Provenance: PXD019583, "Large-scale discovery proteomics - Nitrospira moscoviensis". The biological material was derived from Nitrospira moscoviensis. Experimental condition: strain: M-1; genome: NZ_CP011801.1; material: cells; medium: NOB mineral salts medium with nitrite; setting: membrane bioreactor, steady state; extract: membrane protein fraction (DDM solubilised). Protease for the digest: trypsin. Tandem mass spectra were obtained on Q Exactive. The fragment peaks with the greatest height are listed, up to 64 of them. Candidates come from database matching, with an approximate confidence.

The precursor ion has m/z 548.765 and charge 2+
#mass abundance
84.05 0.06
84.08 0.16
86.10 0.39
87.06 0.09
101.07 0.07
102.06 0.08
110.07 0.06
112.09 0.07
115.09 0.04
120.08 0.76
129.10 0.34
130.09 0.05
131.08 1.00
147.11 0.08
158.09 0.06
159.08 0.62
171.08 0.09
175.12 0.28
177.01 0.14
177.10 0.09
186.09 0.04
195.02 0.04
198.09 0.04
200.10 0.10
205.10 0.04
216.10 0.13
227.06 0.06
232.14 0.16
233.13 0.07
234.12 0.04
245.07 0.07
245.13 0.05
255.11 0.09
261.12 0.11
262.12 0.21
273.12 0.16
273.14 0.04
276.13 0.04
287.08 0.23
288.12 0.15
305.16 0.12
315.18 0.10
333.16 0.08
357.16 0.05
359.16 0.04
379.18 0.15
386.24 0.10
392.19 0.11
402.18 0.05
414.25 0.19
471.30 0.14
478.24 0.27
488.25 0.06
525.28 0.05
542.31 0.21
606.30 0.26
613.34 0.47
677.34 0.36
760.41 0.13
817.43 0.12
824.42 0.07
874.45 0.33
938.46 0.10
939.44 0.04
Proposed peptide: SAGGFAQVM[+15.9949]GR
Posterior probability: 99%
Also possible: none close
Share of listed intensity explained: 70%
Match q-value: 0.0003
Protein: Large ribosomal subunit protein uL2 (rplB, A0A0K2GAK5)
Location: 157-167
Interpreted peaks: 84.05 is Q-NH3 immonium, 101.07 is Q immonium, 112.09 is R-NH3 immonium, 120.08 is F immonium, 131.08 is a2, 158.09 is y1-NH3, 159.08 is b2, 175.12 is y1, 177.10 is int(GF-CO), 186.09 is int(AGG), 198.09 is b3-H2O, 200.10 is int(AQ), 205.10 is int(GF), 216.10 is b3, 232.14 is y2, 245.13 is a4, 255.11 is b4-H2O, 262.12 is int(GGF), 273.12 is b4, 276.13 is int(GFA), 315.18 is y3-CH4SO, 333.16 is int(AGGF), 379.18 is y3, 402.18 is b5-H2O, 414.25 is y4-CH4SO, 478.24 is y4, 542.31 is y5-CH4SO, 606.30 is y5, 613.34 is y6-CH4SO, 677.34 is y6, 760.41 is y7-CH4SO, 817.43 is y8-CH4SO, 824.42 is y7, 874.45 is y9-CH4SO, 938.46 is y9